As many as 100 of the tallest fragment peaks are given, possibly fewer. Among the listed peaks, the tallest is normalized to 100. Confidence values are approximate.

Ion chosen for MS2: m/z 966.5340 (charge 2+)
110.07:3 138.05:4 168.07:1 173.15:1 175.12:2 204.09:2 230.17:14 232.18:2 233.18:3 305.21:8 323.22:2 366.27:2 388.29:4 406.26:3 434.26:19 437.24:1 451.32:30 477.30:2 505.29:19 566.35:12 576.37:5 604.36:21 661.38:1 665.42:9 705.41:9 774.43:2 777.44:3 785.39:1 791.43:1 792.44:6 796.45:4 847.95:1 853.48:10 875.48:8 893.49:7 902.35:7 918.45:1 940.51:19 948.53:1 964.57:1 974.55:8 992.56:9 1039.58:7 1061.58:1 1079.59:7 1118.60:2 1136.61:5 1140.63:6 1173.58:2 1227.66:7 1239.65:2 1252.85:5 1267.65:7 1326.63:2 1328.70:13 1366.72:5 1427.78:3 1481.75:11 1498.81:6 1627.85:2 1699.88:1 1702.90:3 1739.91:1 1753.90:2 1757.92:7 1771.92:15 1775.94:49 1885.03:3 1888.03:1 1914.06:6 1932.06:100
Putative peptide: [TMTpro]-EAVTSTVSGMVDK[TMTpro]
Match confidence: very strong
Molecular formula: C70[13C]14H144N16[15N]4O28S
Matched intensity: 71%
Bonds covered: 12 of 12
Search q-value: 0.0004
Source protein: Perilipin (LOC103068007, A0A9F2WB72)
Species: Python bivittatus
Observed mass: 1931.053 Da
Assignments: tag ion at 305.21 | a1 at 406.26 | b1 at 434.26 | y1 at 451.32 | a2 at 477.30 | b2 at 505.29 | y2 at 566.35 | a3 at 576.37 | b3 at 604.36 | y3 at 665.42 | b4 at 705.41 | b5-H2O at 774.43 | b5 at 792.44 | y4 at 796.45 | y5 at 853.48 | b6-H2O at 875.48 | b6 at 893.49 | y6 at 940.51 | a7 at 964.57 | b7-H2O at 974.55 | b7 at 992.56 | y7 at 1039.58 | b8-H2O at 1061.58 | b8 at 1079.59 | b9-H2O at 1118.60 | b9 at 1136.61 | y8 at 1140.63 | y9 at 1227.66 | a10 at 1239.65 | b10 at 1267.65 | y10 at 1328.70 | b11 at 1366.72 | y11 at 1427.78 | b12 at 1481.75 | y12 at 1498.81 | precursor at 1932.06

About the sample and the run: Derived from Python bivittatus. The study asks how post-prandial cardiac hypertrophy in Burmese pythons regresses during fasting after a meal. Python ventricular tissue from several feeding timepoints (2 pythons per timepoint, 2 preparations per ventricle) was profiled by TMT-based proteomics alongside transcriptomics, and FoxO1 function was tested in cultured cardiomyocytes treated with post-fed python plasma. Conditions of this sample: material: heart ventricle tissue; mixed: pooled feeding timepoints (TMT multiplex). The digesting enzyme was trypsin. Acquired on Q Exactive HF-X. Fragment m/z values are singly charged equivalents where a charge could be assigned, and as recorded otherwise.